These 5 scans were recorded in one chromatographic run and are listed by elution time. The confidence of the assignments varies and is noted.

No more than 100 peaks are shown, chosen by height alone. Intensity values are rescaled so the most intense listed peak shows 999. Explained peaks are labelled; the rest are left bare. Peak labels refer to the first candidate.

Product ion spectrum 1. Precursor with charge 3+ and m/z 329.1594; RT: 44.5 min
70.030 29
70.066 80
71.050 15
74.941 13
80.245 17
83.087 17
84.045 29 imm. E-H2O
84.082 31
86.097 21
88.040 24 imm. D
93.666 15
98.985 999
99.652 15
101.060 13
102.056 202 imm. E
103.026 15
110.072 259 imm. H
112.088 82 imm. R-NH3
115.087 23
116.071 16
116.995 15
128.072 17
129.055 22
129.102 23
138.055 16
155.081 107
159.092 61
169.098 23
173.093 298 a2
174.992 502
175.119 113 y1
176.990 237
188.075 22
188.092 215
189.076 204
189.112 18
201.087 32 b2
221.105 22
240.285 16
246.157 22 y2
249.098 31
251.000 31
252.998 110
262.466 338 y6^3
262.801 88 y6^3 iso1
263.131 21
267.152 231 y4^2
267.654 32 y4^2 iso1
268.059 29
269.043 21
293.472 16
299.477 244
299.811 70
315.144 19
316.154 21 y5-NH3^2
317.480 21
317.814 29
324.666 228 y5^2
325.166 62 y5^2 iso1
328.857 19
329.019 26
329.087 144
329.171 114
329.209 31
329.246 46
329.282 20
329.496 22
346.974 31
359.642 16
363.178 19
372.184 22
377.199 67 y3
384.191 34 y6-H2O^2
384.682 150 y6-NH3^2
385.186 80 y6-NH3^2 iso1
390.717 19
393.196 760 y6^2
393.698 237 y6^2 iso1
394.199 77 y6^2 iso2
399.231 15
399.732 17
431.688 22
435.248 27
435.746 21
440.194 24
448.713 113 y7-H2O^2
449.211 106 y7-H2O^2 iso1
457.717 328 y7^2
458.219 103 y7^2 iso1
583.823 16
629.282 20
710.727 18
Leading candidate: AEHDRMAR
Assignment confidence: 99%
Calculated monoisotopic mass: 984.4559 Da
Mass error: +0.4 ppm
Cleavages seen: 7 of 7

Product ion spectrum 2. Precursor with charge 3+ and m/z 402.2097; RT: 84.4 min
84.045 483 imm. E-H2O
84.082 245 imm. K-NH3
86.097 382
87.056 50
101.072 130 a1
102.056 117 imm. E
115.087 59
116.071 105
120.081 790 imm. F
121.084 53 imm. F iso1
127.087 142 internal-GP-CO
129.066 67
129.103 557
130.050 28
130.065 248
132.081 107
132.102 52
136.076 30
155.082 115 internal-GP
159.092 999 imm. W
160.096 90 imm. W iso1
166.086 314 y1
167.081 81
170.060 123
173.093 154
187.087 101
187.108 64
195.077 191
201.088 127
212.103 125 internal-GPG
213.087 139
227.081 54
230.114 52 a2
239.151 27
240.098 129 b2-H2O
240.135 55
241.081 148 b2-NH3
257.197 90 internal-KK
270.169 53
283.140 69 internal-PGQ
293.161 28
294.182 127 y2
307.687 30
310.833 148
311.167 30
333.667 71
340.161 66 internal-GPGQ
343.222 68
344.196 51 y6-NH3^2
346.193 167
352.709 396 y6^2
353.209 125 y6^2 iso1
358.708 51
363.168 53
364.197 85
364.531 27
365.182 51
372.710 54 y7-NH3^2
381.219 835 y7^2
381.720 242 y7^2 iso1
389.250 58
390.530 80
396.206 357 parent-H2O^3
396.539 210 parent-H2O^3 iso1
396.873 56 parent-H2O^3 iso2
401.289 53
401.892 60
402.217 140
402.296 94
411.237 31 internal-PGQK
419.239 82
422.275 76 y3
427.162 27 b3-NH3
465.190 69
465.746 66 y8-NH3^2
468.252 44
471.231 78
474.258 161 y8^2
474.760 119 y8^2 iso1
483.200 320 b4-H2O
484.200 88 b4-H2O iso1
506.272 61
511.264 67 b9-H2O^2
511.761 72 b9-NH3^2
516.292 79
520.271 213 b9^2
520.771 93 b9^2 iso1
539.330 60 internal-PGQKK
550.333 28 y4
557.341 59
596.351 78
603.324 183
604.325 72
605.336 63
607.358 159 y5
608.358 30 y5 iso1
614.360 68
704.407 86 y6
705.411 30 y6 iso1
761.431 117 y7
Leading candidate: QEWGPGQKKF
Assignment confidence: 99%
Calculated monoisotopic mass: 1203.6037 Da
Mass error: +3.0 ppm
Cleavages seen: 8 of 9
Protein match: RNA polymerase-associated protein CTR9 homolog (CTR9, Q6PD62)
Taxon: Homo sapiens

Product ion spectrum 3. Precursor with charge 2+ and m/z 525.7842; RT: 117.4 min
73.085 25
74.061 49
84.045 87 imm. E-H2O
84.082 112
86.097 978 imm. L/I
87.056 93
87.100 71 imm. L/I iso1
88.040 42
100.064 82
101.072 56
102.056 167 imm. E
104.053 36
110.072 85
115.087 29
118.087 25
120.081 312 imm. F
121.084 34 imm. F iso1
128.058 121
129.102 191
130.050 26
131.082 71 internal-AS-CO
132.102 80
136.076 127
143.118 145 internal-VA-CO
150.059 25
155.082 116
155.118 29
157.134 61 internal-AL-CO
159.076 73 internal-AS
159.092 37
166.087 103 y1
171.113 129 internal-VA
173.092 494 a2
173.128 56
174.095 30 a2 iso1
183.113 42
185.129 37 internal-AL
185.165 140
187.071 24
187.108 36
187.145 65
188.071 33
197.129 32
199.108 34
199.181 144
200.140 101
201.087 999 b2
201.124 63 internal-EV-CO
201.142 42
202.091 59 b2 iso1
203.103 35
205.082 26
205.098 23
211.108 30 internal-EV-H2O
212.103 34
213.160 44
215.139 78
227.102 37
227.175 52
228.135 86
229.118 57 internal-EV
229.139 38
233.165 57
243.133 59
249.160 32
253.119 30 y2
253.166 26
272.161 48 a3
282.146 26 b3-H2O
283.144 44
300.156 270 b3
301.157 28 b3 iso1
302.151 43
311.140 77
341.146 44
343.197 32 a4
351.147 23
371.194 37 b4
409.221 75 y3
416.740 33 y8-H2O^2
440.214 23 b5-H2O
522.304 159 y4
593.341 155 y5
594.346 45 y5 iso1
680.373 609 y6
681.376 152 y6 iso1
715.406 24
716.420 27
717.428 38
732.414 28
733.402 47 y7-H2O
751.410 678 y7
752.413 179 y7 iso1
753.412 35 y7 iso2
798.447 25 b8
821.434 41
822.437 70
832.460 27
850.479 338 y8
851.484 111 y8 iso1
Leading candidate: AEVASALRSF
Assignment confidence: 99%
Calculated monoisotopic mass: 1049.5506 Da
Mass error: +3.1 ppm
Cleavages seen: 8 of 9
Protein match: Autophagy-related protein 9A (ATG9A, Q7Z3C6)
Taxon: Homo sapiens

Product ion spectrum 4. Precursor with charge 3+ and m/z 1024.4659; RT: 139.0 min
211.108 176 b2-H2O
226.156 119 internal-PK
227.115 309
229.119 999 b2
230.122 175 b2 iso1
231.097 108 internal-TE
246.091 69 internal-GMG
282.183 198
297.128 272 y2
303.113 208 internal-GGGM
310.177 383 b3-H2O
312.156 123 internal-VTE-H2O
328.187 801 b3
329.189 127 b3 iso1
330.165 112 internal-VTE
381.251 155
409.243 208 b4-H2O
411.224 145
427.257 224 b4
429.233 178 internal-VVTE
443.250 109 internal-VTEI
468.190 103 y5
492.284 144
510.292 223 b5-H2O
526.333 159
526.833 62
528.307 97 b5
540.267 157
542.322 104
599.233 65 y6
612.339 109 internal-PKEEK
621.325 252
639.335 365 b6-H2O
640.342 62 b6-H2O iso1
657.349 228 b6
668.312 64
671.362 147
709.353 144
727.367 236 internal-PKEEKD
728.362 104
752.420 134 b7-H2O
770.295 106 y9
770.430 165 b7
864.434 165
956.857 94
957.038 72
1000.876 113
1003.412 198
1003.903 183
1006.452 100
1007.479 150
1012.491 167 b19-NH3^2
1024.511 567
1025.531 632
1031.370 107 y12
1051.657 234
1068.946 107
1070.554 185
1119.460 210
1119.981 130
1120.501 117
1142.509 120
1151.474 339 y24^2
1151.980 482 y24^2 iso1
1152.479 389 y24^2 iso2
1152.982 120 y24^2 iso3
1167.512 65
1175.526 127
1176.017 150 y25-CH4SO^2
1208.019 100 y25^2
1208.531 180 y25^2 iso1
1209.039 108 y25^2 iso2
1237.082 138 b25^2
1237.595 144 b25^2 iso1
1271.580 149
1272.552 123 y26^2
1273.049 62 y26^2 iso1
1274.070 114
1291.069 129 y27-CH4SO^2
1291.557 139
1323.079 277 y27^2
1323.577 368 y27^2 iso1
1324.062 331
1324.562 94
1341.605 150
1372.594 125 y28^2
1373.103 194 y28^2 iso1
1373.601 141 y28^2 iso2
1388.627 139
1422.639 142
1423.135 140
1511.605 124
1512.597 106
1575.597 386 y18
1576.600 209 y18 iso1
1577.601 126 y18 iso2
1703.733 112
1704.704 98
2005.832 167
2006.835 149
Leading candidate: EVVVTEIPKEEKDPGMGAMGGM(ox)GGGMGGGMF
Assignment confidence: 60%
Other possibilities: EVVVTEIPKEEKDPGMGAM(ox)GGMGGGMGGGMF 15%; EVVVTEIPKEEKDPGM(ox)GAMGGMGGGMGGGMF 15%
The site of the modification is ambiguous.
Protein match: 60 kDa heat shock protein, mitochondrial (HSPD1, P10809)
Taxon: Homo sapiens

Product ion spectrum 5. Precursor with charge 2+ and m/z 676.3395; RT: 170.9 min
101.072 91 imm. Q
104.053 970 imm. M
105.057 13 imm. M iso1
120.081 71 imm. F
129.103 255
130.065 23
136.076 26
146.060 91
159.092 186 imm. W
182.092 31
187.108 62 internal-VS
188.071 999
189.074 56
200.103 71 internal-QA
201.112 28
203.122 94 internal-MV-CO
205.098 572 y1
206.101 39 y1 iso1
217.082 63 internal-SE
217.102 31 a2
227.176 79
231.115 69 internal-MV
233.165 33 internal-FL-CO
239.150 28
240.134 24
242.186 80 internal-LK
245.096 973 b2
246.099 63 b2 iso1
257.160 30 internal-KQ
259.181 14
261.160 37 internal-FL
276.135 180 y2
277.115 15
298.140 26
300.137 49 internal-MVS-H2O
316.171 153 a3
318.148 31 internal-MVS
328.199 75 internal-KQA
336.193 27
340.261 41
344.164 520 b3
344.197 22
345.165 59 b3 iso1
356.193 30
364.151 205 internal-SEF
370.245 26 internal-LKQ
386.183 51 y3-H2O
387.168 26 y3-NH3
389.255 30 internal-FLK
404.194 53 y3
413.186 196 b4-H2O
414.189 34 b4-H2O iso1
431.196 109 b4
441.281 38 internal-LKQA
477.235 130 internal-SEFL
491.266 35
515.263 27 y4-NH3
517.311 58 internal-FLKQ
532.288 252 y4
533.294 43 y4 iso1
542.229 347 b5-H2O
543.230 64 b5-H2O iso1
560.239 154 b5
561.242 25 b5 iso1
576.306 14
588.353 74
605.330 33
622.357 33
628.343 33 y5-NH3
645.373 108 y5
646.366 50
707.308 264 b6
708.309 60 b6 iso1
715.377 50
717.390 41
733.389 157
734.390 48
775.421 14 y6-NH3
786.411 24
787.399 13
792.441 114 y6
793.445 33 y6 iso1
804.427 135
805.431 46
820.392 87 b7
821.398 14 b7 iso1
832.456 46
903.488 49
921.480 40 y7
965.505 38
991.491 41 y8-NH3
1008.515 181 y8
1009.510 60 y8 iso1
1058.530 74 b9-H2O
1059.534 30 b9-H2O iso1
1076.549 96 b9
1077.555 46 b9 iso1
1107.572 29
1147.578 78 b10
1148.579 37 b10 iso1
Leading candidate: (ac)-AMVSEFLKQAW
Assignment confidence: 99%
Calculated monoisotopic mass: 1350.6642 Da
Mass error: +0.2 ppm
Cleavages seen: 9 of 10
Protein match: Annexin A1 (ANXA1, P04083)
Taxon: Homo sapiens

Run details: Material from Homo sapiens was analysed. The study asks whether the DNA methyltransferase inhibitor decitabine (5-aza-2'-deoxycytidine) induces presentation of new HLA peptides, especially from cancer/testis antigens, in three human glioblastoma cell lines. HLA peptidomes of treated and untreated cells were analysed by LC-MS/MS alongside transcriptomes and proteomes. Sample conditions: material: glioblastoma cell line cells. Spectra were acquired by HCD fragmentation.